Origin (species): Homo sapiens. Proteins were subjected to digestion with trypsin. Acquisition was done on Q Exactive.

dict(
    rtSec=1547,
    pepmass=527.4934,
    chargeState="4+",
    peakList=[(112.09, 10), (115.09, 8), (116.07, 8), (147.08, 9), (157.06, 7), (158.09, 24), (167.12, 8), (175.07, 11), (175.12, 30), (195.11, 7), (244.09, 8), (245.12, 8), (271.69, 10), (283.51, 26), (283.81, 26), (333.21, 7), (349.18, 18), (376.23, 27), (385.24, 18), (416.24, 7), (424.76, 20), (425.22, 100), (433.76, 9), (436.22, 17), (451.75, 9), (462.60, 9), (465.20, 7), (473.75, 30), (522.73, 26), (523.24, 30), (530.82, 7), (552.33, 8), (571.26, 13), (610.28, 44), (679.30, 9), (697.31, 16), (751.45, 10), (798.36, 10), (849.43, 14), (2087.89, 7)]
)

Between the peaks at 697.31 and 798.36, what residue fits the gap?
For a gap of 101.05, the match is threonine (T), with residue mass 101.05.

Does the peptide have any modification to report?
Yes. Modification entry: a TMT 6/10/11-plex tag on the N-terminus, phosphorylation on S3 and phosphorylation on S5.

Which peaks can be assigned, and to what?
m/z 112.09: imm. R-NH3
m/z 147.08: SS-CO internal
m/z 157.06: SS-H2O internal
m/z 158.09: y1-NH3
m/z 167.12: PP-CO internal
m/z 175.07: SS internal
m/z 175.12: y1
m/z 195.11: PP internal
m/z 245.12: y2-NH3
m/z 271.69: b2(2+)
m/z 349.18: y3
m/z 425.22: b5-H3PO4(2+)
m/z 436.22: y4
m/z 465.20: b5-H2O(2+)
m/z 473.75: b6-H3PO4(2+)
m/z 522.73: b6(2+)
m/z 523.24: y5
m/z 571.26: b7(2+)
m/z 610.28: y6
m/z 679.30: y7-H2O
m/z 697.31: y7
m/z 798.36: y8
m/z 849.43: b5-H3PO4

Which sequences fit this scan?
[+229.1629]-RRS[+79.9663]AS[+79.9663]PPPATSSSSSSR, 0.99

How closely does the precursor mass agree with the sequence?
The computed m/z is 527.4938; the error is therefore -0.7 ppm.

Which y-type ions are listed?
y1, y3, y4, y5, y6, y7 and y8.